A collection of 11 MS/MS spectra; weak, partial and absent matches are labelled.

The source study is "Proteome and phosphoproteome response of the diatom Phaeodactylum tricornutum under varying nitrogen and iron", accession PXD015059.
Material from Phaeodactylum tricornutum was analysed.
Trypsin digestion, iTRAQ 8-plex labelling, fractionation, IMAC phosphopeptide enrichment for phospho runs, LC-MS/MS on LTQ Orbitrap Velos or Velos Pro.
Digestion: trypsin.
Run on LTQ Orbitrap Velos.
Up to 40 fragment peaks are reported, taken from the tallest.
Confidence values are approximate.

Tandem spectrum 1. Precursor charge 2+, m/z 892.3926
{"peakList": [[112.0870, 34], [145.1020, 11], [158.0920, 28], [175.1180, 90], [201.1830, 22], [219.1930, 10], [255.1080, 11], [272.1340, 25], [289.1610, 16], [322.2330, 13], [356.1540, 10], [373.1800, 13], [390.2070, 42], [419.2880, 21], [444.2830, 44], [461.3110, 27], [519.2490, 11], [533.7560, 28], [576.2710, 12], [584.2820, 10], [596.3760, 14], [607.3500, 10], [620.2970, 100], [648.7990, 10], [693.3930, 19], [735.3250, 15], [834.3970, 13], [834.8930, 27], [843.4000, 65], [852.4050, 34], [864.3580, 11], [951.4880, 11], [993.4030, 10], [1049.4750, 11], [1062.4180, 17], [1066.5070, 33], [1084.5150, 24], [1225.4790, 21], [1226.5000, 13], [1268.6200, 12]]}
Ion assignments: 175.1180 is y1, 289.1610 is y2, 390.2070 is y3, 519.2490 is y4, 620.2970 is y5, 735.3250 is y6, 864.3580 is y7, 993.4030 is y8, 461.3110 is b1, 158.0920 is y1-NH3, 272.1340 is y2-NH3, 373.1800 is y3-NH3, 1062.4180 is y9-H3PO4, 1225.4790 is y10-H3PO4, 607.3500 is b2-NH3, 693.3930 is b3-H3PO4, 951.4880 is b5-H3PO4, 1066.5070 is b6-H3PO4, 533.7560 is b6-H3PO4^2+, 584.2820 is b7-H3PO4^2+, 648.7990 is b8-H3PO4^2+, 596.3760 is a2, 843.4000 is p-H3PO4^2+, 112.0870 is immonium R-NH3
Suggested sequence: (itraq8)-RYS(ph)EEDTETNR
Conf.: high, 99%
Share of listed intensity explained: 70%
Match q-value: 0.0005

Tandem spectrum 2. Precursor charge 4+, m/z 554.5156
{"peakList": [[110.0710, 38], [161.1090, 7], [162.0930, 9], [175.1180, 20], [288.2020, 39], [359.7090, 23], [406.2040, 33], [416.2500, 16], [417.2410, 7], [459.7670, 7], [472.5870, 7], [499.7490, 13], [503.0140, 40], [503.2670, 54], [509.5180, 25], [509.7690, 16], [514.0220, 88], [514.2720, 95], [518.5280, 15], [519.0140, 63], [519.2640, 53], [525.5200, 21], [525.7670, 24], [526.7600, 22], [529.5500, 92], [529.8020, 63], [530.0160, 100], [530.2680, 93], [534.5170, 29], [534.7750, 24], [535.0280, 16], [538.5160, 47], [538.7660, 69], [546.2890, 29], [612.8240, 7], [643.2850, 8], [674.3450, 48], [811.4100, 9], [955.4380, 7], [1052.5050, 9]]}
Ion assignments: 175.1180 is y1, 288.2020 is y2, 417.2410 is y3, 546.2890 is y4, 674.3450 is y5, 811.4100 is y6, 406.2040 is y6^2+, 1052.5050 is y9, 526.7600 is y9^2+, 643.2850 is b14^3+, 359.7090 is b4-H3PO4^2+, 416.2500 is b5-H3PO4^2+, 459.7670 is b6-H3PO4^2+, 499.7490 is b6-H2O^2+, 530.0160 is p-H3PO4^4+, 538.5160 is p-CH4SO^4+, 110.0710 is immonium H, 530.2680 is p-H3PO4^4+ iso1, 538.7660 is p-CH4SO^4+ iso1
Suggested sequence: (itraq8)-RSTS(ph)LSM(ox)PGSHQEELR
Conf.: low, 50%
Other candidates: (itraq8)-RS(ph)TSLSM(ox)PGSHQEELR [very low, 25%]; (itraq8)-RST(ph)SLSM(ox)PGSHQEELR [very low, 20%]
Too few site-determining ions to place the modification firmly.

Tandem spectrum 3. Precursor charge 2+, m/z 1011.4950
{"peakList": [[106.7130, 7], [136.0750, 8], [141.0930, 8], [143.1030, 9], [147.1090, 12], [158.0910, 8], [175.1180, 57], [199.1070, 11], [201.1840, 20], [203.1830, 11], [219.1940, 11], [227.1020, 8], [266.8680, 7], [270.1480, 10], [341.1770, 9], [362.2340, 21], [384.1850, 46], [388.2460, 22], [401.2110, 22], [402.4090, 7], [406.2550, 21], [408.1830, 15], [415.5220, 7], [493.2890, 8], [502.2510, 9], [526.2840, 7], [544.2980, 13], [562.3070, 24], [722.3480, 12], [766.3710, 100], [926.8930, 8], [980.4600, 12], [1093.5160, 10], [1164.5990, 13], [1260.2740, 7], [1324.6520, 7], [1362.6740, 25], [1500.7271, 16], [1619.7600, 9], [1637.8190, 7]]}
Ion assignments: 175.1180 is y1, 401.2110 is y3, 502.2510 is y4, 766.3710 is y6, 980.4600 is y8, 1164.5990 is y10, 1362.6740 is y12, 406.2550 is b1, 493.2890 is b2, 158.0910 is y1-NH3, 384.1850 is y3-NH3, 562.3070 is b3-H3PO4, 199.1070 is int(PT), 227.1020 is int(PE), 136.0750 is immonium Y
Suggested sequence: (itraq8)-TSS(ph)PTAIVDYTTPER
Conf.: high, 98%
Share of listed intensity explained: 58%
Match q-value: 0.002

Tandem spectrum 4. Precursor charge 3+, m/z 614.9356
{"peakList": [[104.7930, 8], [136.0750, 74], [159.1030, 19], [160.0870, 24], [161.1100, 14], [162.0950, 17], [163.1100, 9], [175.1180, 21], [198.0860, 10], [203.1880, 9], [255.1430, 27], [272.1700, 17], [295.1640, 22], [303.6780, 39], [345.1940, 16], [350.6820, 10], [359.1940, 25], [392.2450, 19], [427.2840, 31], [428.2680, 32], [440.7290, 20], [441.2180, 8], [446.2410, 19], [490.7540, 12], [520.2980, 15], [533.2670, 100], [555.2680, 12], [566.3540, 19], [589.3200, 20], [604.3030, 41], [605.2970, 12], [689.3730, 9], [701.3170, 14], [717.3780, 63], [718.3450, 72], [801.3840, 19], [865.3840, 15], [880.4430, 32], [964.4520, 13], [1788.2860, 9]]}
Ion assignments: 175.1180 is y1, 272.1700 is y2, 446.2410 is y4, 533.2670 is y5, 604.3030 is y6, 718.3450 is y7, 865.3840 is y8, 392.2450 is b1, 520.2980 is b2, 255.1430 is y2-NH3, 701.3170 is y7-NH3, 801.3840 is y8-CH4SO, 589.3200 is b3-H3PO4, 717.3780 is b4-H3PO4, 880.4430 is b5-H3PO4, 136.0750 is immonium Y
Suggested sequence: (itraq8)-SQS(ph)QYM(ox)NASSSPR
Conf.: high, 99%
Share of listed intensity explained: 59%
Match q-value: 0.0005

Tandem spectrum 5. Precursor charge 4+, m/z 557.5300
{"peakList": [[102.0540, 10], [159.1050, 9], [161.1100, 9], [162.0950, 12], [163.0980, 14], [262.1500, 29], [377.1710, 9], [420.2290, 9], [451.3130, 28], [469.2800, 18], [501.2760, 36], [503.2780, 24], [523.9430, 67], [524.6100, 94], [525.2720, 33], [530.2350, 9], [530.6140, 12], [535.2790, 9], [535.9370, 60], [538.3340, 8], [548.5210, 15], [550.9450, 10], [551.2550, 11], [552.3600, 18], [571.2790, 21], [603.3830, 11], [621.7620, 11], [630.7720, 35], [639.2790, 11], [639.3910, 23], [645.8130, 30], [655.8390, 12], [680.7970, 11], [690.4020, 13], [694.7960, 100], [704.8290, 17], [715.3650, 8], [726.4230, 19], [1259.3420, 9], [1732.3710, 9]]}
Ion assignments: 451.3130 is y1, 552.3600 is y2, 639.3910 is y3, 726.4230 is y4, 630.7720 is b8^2+, 694.7960 is b9^2+, 621.7620 is b8-H2O^2+, 645.8130 is b9-H3PO4^2+, 102.0540 is immonium E
Suggested sequence: (itraq8)-GRSEES(ph)TEQLSSTK(itraq8)
Conf.: low, 50%
Other candidates: (itraq8)-GRSEEST(ph)EQLSSTK(itraq8) [very low, 25%]; (itraq8)-GRS(ph)EESTEQLSSTK(itraq8) [very low, 20%]
Too few site-determining ions to place the modification firmly.

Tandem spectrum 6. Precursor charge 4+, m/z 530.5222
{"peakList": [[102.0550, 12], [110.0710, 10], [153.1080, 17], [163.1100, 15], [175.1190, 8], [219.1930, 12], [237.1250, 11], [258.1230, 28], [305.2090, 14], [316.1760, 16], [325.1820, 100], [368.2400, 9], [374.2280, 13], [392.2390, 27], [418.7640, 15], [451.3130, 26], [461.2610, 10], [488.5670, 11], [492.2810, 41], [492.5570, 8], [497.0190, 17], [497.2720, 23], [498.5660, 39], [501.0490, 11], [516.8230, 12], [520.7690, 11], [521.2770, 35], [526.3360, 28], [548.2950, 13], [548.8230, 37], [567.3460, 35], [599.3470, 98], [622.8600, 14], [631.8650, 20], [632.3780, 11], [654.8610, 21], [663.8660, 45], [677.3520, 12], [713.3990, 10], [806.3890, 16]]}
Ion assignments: 451.3130 is y1, 368.2400 is y3^2+, 418.7640 is y4^2+, 492.2810 is y5^2+, 548.8230 is y6^2+, 599.3470 is y7^2+, 663.8660 is y8^2+, 392.2390 is b1, 516.8230 is y6-CH4SO^2+, 567.3460 is y7-CH4SO^2+, 631.8650 is y8-CH4SO^2+, 654.8610 is y8-H2O^2+, 461.2610 is b2-H3PO4, 548.2950 is b3-H3PO4, 102.0550 is immonium E, 305.2090 is cleaved tag
Suggested sequence: (itraq8)-SS(ph)SFETLM(ox)TQRK(itraq8)
Conf.: low, 60%
Other candidates: (itraq8)-SSS(ph)FETLM(ox)TQRK(itraq8) [very low, 25%]; (itraq8)-S(ph)SSFETLM(ox)TQRK(itraq8) [very low, 15%]
Too few site-determining ions to place the modification firmly.

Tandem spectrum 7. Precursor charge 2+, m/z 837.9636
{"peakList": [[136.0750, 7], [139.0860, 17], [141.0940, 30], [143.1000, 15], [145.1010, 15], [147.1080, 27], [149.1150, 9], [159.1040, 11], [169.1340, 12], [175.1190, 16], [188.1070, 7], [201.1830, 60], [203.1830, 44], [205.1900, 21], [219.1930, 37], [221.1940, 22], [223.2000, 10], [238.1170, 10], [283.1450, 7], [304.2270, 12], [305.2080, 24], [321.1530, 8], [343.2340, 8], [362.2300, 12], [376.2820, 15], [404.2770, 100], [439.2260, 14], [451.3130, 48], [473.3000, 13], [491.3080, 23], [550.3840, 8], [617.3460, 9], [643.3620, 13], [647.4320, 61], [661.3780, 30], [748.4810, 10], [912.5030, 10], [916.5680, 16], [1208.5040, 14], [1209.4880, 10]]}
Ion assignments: 451.3130 is y1, 550.3840 is y2, 647.4320 is y3, 748.4810 is y4, 916.5680 is y6, 404.2770 is b1, 491.3080 is b2, 473.3000 is b2-H2O, 661.3780 is b4-H3PO4, 376.2820 is a1, 305.2080 is cleaved tag
Suggested sequence: (itraq8)-VSTS(ph)PATPVK(itraq8)
Conf.: medium, 80%
Other candidates: (itraq8)-VST(ph)SPATPVK(itraq8) [very low, 20%]
Too few site-determining ions to place the modification firmly.

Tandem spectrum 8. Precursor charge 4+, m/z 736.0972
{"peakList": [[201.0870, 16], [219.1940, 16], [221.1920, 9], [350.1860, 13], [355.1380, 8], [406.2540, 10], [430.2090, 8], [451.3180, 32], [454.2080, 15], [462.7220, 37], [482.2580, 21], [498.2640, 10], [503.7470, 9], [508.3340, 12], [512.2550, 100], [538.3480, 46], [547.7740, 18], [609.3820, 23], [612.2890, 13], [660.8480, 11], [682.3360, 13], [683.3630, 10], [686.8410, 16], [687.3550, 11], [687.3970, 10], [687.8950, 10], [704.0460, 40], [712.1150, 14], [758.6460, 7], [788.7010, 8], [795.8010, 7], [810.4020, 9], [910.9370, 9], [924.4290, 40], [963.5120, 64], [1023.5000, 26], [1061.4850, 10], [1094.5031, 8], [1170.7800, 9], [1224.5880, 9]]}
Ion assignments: 451.3180 is y1, 538.3480 is y2, 609.3820 is y3, 1061.4850 is y8, 406.2540 is b1, 682.3360 is b3, 810.4020 is b4, 924.4290 is b5, 1023.5000 is b6, 963.5120 is y8-H3PO4, 482.2580 is y8-H3PO4^2+, 910.9370 is y17-H3PO4^2+
Suggested sequence: (itraq8)-TM(ox)EQNVAELDGGESVGS(ph)GGNASK(itraq8)
Conf.: fairly high, 90%
Share of listed intensity explained: 40%
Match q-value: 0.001

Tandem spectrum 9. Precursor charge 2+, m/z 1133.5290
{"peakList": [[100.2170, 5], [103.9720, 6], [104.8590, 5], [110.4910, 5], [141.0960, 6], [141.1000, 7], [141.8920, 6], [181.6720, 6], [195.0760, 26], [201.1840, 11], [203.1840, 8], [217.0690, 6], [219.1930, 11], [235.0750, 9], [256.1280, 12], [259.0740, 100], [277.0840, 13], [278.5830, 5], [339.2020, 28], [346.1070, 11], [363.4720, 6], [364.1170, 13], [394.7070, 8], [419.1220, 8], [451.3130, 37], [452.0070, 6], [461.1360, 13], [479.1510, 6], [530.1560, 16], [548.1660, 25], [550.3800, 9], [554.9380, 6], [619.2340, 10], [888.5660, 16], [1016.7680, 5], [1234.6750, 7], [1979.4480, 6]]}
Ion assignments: 451.3130 is y1, 550.3800 is y2, 888.5660 is y5, 277.0840 is b2, 364.1170 is b3, 479.1510 is b4, 259.0740 is b2-H2O, 346.1070 is b3-H2O, 461.1360 is b4-H2O, 548.1660 is b5-H2O, 235.0750 is int(M(ox)S), 339.2020 is int(PLQ)
Suggested sequence: (ac)-SM(ox)SDSVSEASSAT(ph)PLQVK(itraq8)
Conf.: low, 55%
Other candidates: (ac)-SM(ox)SDSVSEASS(ph)ATPLQVK(itraq8) [very low, 15%]; (ac)-SM(ox)SDSVSEAS(ph)SATPLQVK(itraq8) [very low, 10%]
Too few site-determining ions to place the modification firmly.

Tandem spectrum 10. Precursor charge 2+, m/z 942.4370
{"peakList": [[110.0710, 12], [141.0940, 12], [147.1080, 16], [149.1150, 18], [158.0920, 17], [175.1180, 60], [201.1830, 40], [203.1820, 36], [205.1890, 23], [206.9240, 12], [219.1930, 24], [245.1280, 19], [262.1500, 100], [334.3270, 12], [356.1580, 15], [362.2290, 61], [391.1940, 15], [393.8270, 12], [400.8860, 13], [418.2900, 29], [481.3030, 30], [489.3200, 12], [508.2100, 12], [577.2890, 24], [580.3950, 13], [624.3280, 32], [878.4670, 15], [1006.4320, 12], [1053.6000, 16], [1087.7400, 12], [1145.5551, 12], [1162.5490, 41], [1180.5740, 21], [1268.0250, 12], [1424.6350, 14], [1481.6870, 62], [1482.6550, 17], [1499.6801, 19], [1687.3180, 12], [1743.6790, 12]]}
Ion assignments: 175.1180 is y1, 262.1500 is y2, 391.1940 is y3, 577.2890 is y5, 878.4670 is y8, 362.2290 is b1, 624.3280 is b3, 1006.4320 is b6, 158.0920 is y1-NH3, 245.1280 is y2-NH3, 1162.5490 is y11-H3PO4, 481.3030 is a2
Suggested sequence: (itraq8)-GFDNS(ph)TTSLSVESR
Conf.: low, 60%
Other candidates: (itraq8)-GFDNST(ph)TSLSVESR [very low, 30%]
Too few site-determining ions to place the modification firmly.

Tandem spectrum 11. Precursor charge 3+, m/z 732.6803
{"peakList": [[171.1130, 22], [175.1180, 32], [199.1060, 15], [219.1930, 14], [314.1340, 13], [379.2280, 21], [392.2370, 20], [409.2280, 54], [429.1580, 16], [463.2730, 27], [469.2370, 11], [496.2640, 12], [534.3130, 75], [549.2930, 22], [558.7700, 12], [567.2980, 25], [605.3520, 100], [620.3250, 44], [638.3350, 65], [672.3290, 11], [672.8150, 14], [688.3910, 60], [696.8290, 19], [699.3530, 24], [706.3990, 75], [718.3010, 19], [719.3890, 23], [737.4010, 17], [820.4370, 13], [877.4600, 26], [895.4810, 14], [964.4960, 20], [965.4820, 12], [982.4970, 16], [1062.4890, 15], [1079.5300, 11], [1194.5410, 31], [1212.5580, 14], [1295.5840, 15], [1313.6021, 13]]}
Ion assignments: 175.1180 is y1, 409.2280 is y3, 496.2640 is y4, 567.2980 is y5, 638.3350 is y6, 737.4010 is y7, 895.4810 is y9, 982.4970 is y10, 1212.5580 is y12, 392.2370 is b1, 463.2730 is b2, 534.3130 is b3, 605.3520 is b4, 706.3990 is b5, 549.2930 is y5-H2O, 620.3250 is y6-H2O, 719.3890 is y7-H2O, 820.4370 is y8-H2O, 877.4600 is y9-H2O, 964.4960 is y10-H2O, 965.4820 is y10-NH3, 1079.5300 is y11-H2O, 1194.5410 is y12-H2O, 1295.5840 is y13-H3PO4, 696.8290 is y14-H3PO4^2+, 688.3910 is b5-H2O, 171.1130 is int(VA), 199.1060 is int(TP)
Suggested sequence: (itraq8)-SAAATPT(ph)DDSGTVAASPHR
Conf.: very low, 30%
Other candidates: (itraq8)-SAAATPTDDSGTVAAS(ph)PHR [very low, 30%]; (itraq8)-SAAATPTDDSGT(ph)VAASPHR [very low, 25%]; (itraq8)-SAAATPTDDS(ph)GTVAASPHR [very low, 10%]
Too few site-determining ions to place the modification firmly.